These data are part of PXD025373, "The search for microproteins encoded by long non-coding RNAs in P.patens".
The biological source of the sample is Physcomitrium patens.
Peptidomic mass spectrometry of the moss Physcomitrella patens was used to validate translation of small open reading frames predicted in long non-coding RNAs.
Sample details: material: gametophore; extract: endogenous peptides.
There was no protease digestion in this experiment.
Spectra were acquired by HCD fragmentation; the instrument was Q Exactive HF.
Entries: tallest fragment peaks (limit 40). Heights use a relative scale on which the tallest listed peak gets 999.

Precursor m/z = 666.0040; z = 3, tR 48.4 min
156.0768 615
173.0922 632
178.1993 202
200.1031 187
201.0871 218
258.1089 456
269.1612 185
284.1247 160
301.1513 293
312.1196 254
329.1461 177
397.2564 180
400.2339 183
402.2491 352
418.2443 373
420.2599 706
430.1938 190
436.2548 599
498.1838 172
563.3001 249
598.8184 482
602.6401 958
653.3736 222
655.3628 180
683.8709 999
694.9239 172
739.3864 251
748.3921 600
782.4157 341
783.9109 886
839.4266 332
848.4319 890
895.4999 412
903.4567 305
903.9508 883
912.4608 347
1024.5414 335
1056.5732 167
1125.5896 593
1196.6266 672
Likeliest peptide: TAQEAEGLATELEQQKLH
Est. probability: 0.99
Elemental formula: C84H138N24O32
Theoretical neutral mass: 1994.9909 Da
Mass error: -0.4 ppm
Bond coverage: 15 of 17
Observed mass: 1994.990 Da
Residues whose order the peaks leave open: T1-A2
Annotated peaks: {"y1": 156.0768, "b2": 173.0922, "internal AQ": 200.1031, "internal EA": 201.0871, "internal QE": 258.1089, "y2": 269.1612, "b3-NH3": 284.1247, "b3": 301.1513, "internal AQE": 329.1461, "y3": 397.2564, "b4": 430.1938, "y9^2": 563.3001, "y10^2": 598.8184, "y5": 653.3736, "y11^2": 655.3628, "y12^2": 683.8709, "y13-H2O^2": 739.3864, "y13^2": 748.3921, "y6": 782.4157, "y14^2": 783.9109, "y15-H2O^2": 839.4266, "y15^2": 848.4319, "y7": 895.4999, "y16-H2O^2": 903.4567, "y16-NH3^2": 903.9508, "y16^2": 912.4608, "y8": 1024.5414, "y9": 1125.5896, "y10": 1196.6266}